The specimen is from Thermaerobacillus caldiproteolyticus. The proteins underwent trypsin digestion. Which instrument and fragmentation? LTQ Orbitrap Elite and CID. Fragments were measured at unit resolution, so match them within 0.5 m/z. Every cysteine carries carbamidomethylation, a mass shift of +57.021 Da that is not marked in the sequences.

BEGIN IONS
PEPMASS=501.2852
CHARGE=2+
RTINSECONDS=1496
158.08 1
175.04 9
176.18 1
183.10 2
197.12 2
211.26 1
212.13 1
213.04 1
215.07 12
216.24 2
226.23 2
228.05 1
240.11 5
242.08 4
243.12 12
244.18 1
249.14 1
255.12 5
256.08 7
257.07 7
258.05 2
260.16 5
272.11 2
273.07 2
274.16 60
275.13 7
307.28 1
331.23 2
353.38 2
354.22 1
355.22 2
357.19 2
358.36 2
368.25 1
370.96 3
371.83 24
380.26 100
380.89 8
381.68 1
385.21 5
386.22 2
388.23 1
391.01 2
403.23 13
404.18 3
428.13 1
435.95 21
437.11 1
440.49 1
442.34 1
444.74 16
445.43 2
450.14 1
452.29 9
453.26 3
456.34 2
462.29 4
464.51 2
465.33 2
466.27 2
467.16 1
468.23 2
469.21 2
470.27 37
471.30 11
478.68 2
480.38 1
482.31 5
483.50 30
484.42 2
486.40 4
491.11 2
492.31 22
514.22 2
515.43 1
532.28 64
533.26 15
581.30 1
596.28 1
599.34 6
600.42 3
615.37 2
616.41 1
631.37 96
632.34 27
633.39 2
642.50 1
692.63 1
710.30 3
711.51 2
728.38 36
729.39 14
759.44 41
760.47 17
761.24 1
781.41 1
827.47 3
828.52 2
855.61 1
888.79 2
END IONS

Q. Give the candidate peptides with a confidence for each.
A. LEKVEEVR (0.99)

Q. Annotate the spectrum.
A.
* 175.04 = y1
* 274.16 = y2
* 403.23 = y3
* 532.28 = y4
* 631.37 = y5
* 759.44 = y6
* 380.26 = y6++
* 444.74 = y7++
* 243.12 = b2
* 470.27 = b4
* 599.34 = b5
* 728.38 = b6
* 827.47 = b7
* 256.08 = y2-H2O
* 385.21 = y3-H2O
* 514.22 = y4-H2O
* 435.95 = y7-H2O++
* 452.29 = b4-H2O
* 710.30 = b6-H2O
* 215.07 = a2
* 492.31 = precursor-H2O++
* 404.18 = y3 iso1
* 471.30 = b4 iso1
* 533.26 = y4 iso1
* 600.42 = b5 iso1
* 632.34 = y5 iso1
* 729.39 = b6 iso1
* 760.47 = y6 iso1

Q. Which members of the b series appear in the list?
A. b2, b4, b5, b6 and b7.

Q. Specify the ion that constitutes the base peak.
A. The ion y6++ accounts for m/z 380.26: the last 6 residues (KVEEVR), charge 2+.

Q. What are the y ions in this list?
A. y1, y2, y3, y4, y5, y6 and y7.